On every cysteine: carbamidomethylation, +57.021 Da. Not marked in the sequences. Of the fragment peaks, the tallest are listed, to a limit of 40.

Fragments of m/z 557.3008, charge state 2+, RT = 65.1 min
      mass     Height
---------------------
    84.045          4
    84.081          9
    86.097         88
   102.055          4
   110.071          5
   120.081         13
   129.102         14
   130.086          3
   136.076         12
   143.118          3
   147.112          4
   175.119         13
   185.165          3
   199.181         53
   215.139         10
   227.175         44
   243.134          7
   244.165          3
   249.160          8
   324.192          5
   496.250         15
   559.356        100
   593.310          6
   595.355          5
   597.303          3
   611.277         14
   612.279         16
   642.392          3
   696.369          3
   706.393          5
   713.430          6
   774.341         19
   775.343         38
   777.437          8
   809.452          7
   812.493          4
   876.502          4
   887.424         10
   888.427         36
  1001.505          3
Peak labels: 175.119 = y1+ | 496.250 = y4+ | 611.277 = y5+ | 774.341 = y6+ | 887.424 = y7+ | 227.175 = b2+ | 199.181 = a2+ | 86.097 = Imm-L/I | 136.076 = Imm-Y
Peptide: LLIYS(fo)ASYR
Posterior probability: 90%
Chemical formula: C52H80N12O15
Calculated mass: 1112.5866 Da
Precursor mass error: +0.4 ppm
Cleavages seen: 5 of 8

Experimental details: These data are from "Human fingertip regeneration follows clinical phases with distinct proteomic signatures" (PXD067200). Taxon: Homo sapiens. Sample details: material: wound fluid; clinical group: fingertip amputation wound; treatment: silicone finger cap. Cleavage enzyme: trypsin. Analysis was carried out on Q Exactive HF.